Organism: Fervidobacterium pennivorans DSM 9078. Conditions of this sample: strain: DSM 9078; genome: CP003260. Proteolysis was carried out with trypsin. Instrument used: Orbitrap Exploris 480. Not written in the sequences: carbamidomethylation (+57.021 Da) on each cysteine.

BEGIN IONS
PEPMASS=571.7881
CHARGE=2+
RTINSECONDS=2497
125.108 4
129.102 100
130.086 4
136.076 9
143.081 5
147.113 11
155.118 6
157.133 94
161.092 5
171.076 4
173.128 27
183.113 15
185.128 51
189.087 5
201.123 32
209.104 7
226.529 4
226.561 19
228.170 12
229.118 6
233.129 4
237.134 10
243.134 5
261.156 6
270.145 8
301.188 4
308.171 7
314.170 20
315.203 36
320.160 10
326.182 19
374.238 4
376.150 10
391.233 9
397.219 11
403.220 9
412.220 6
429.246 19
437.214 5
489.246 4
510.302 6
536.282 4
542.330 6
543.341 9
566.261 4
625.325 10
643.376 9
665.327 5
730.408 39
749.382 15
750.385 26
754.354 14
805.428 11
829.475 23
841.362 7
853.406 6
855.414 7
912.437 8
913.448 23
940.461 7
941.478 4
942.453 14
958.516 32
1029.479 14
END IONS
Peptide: LSSTEDIAHVA, almost certain, 99%
Mods: none
Chemical formula: C48H79N13O19
Monoisotopic mass: 1141.5615 Da
Intensity explained: 18%
Bond coverage: 7 of 10
From protein: Chaperonin GroEL (groEL, H9U9J6)
Observed mass: 1141.562 Da
Cleavage: one end was not made by the enzyme
Order not shown by the fragments: T4-E5, H9-A11
Assigned peaks:
- y3+, 326.18
- y4+, 397.22
- y5+, 510.30
- y6+, 625.33
- y8+, 855.41
- y9+, 942.45
- y10+, 1029.48
- b2+, 201.12
- y3-H2O+, 308.17
- b2-H2O+, 183.11
- b3-H2O+, 270.15
- a2+, 173.13